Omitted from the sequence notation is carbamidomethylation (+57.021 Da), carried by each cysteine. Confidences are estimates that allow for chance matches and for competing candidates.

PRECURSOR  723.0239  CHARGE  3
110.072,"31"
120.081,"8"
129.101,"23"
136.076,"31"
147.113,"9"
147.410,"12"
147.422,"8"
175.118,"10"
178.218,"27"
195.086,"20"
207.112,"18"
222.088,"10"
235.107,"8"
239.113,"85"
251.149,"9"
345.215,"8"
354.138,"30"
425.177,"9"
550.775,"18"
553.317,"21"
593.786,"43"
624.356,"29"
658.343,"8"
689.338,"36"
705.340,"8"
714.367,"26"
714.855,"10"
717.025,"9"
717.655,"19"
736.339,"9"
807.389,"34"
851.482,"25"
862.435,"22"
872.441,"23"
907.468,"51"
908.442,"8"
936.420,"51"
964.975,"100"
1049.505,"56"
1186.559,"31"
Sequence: THDAESVLKHLEACSSVQR, 99%
Modified residues: only the fixed ones
Elemental formula: C89H147N29O32S
Share of listed intensity explained: 61%
Assignments:
964.975  y17++
239.113  b2+
1049.505  y9+
936.420  y8+
907.468  y16++
593.786  y10++
689.338  y18+++
1186.559  y10+
110.072  H immonium
354.138  b3+
714.367  y12++
550.775  b10-H2O++
175.118  y1+
251.149  int. HL
736.339  y6+
717.025  p-H2O+++
425.177  b4+

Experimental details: The sample: run type: standard; material: synthetic tryptic peptide pool. MS/MS on Orbitrap Fusion ETD, fragmentation by HCD. Source: synthetic peptides.